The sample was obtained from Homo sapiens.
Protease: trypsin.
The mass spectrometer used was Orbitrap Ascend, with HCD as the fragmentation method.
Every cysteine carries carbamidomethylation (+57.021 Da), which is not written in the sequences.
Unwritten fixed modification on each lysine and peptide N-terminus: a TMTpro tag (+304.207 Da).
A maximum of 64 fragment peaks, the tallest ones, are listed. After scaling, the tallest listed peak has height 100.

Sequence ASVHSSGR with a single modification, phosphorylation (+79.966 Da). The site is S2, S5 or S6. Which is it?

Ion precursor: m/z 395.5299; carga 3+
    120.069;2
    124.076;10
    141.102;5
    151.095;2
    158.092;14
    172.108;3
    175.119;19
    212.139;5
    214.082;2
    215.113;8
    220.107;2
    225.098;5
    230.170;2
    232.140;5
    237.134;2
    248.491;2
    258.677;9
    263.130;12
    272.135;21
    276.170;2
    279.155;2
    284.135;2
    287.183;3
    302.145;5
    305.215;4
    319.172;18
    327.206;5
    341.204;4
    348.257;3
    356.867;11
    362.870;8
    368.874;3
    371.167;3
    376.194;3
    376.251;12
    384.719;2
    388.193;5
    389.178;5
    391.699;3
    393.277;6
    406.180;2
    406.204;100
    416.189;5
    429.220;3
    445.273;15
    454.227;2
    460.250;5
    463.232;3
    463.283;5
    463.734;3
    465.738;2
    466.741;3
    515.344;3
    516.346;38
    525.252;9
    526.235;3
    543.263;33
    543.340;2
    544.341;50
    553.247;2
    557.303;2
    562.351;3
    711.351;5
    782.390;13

The site of modification is S2; the peptide is AS(ph)VHSSGR. The assignment to S2 agrees with y5++ at 272.135, y4+ at 406.204 and y5+ at 543.263, while the assignment to S5 does not. Looking at y5++ at 272.135, y4+ at 406.204 and y5+ at 543.263, the match is with S2, not with S6.

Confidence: 99%
Ions assigned: 158.092 = y1-NH3+, 175.119 = y1+, 215.113 = y2-NH3+, 225.098 = int HS, 232.140 = y2+, 237.134 = int VH, 263.130 = y5-H2O++, 272.135 = y5++, 302.145 = y3-NH3+, 305.215 = cleaved tag, 319.172 = y3+, 341.204 = b4-H3PO4++, 348.257 = a1+, 362.870 = precursor-H3PO4+++, 376.251 = b1+, 384.719 = b5-H3PO4++, 388.193 = y4-H2O+, 389.178 = y4-NH3+, 406.204 = y4+, 445.273 = b2-H3PO4+, 525.252 = y5-H2O+, 526.235 = y5-NH3+, 543.263 = y5+, 544.341 = b3-H3PO4+, 711.351 = y7-H3PO4+